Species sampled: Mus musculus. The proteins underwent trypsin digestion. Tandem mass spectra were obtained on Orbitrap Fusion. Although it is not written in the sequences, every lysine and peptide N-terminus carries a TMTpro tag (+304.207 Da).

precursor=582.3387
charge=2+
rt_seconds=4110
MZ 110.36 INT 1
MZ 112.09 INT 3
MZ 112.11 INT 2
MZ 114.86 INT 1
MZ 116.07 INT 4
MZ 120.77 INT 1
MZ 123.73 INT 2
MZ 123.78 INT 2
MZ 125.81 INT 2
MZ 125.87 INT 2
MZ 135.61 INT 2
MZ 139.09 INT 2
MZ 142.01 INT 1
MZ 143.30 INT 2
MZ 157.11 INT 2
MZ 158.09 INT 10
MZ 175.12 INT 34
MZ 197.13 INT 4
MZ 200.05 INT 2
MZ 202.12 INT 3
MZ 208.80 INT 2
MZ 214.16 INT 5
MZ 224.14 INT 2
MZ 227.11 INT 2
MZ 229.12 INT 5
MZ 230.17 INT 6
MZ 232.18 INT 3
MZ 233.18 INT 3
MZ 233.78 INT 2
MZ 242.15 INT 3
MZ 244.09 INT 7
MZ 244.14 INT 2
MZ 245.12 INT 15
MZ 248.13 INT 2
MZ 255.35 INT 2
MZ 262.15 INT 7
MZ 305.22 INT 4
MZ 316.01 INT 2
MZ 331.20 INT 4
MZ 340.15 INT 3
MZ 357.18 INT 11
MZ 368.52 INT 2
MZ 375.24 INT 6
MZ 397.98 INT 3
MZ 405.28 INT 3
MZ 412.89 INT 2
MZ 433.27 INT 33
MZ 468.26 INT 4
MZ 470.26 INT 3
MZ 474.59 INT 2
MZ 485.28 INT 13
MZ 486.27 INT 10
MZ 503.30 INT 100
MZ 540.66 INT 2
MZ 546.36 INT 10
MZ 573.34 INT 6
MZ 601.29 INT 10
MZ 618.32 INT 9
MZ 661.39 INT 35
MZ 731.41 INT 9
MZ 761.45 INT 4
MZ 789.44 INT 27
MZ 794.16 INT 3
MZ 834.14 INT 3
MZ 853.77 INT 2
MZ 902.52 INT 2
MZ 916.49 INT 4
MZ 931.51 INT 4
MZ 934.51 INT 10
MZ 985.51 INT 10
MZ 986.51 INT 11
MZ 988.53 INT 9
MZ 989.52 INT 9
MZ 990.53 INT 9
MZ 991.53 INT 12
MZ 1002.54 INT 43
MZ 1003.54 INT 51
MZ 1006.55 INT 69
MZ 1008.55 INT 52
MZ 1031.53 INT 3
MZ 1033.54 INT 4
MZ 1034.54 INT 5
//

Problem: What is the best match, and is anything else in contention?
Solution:
1. QLDQLSR (prob. 99%)

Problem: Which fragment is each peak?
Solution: 175.12: y1 | 262.15: y2 | 375.24: y3 | 503.30: y4 | 618.32: y5 | 731.41: y6 | 433.27: b1 | 546.36: b2 | 661.39: b3 | 789.44: b4 | 902.52: b5 | 157.11: y1-H2O | 158.09: y1-NH3 | 244.14: y2-H2O | 245.12: y2-NH3 | 485.28: y4-H2O | 486.27: y4-NH3 | 601.29: y5-NH3 | 405.28: a1 | 761.45: a4 | 573.34: precursor-H2O^2+ | 214.16: internal QL-CO | 229.12: internal LD | 242.15: internal QL | 244.09: internal DQ | 357.18: internal LDQ | 470.26: internal LDQL | 112.09: immonium R-NH3 | 305.22: tag ion

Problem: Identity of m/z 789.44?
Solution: m/z 789.44 is due to b4, that is, the first 4 residues (QLDQ), charge 1+.

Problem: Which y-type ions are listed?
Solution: y1, y2, y3, y4, y5 and y6.

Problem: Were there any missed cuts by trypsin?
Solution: There are none.

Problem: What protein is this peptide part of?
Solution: SCY1-like protein 2 (Scyl2, Q8CFE4), residues 281 to 287.